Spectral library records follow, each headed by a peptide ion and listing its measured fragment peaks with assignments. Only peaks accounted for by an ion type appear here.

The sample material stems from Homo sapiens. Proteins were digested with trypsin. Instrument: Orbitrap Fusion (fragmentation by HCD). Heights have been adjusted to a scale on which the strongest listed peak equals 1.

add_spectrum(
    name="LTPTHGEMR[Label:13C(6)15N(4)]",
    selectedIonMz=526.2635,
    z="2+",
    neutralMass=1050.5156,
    data=[(171.112, 0.10, "internal TP-28"), (185.127, 0.11, "y1"), (187.144, 0.35, "a2"), (199.107, 0.09, "internal TP"), (215.138, 0.16, "b2"), (316.166, 0.13, "y2"), (320.148, 0.55, "y5^2"), (370.671, 0.12, "y6^2"), (410.192, 0.10, "y7-18^2"), (419.199, 0.74, "y7^2"), (469.727, 0.14, "y8^2"), (502.230, 0.39, "y4"), (517.259, 0.08, "prec-18^2"), (517.753, 0.16, "prec-17^2"), (639.291, 0.38, "y5"), (736.355, 0.09, "b7"), (740.335, 0.28, "y6"), (819.375, 0.11, "y7-18"), (837.391, 1.00, "y7")]
)
Confidence in the match: 0.99